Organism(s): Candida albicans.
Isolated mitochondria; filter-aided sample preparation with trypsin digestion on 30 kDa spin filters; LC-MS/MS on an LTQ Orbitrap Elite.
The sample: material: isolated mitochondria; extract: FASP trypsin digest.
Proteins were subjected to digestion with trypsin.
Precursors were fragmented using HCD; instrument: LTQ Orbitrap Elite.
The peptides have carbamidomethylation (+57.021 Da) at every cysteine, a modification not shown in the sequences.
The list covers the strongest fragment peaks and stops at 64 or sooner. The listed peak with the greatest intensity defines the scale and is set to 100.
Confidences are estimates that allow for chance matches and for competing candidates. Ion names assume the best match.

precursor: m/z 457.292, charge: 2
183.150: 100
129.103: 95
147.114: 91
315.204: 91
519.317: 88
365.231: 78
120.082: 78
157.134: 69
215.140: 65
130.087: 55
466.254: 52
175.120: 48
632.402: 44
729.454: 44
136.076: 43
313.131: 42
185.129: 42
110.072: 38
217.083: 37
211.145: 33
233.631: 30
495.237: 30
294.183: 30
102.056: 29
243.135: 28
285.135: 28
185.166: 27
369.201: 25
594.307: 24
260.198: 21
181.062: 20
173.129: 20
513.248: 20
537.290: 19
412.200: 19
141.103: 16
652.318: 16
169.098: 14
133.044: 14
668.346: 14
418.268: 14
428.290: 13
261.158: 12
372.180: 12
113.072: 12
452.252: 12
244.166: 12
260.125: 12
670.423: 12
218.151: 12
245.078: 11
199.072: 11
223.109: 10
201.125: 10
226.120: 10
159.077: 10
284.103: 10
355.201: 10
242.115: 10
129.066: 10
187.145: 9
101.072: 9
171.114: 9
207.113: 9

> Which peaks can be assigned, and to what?
129.103	y1-H2O
130.087	y1-NH3
147.114	y1
157.134	a2
185.129	b2
201.125	y4-NH3^2
242.115	int TGT-H2O
260.125	int TGT
260.198	y2
365.231	y7^2
418.268	y4
519.317	y5
632.402	y6
729.454	y7

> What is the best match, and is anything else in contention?
LAPITGTLK
Confidence: firm
Not ruled out: none

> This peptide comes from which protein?
Cytochrome c oxidase subunit 9, mitochondrial (COX9, A0A1D8PHI5), residues 3 to 11.

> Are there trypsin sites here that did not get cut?
Zero missed sites.

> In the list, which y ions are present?
y1, y2, y4, y5, y6 and y7.

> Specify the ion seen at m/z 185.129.
m/z 185.129 is identified as b2, representing the first 2 residues (LA), charge 1+.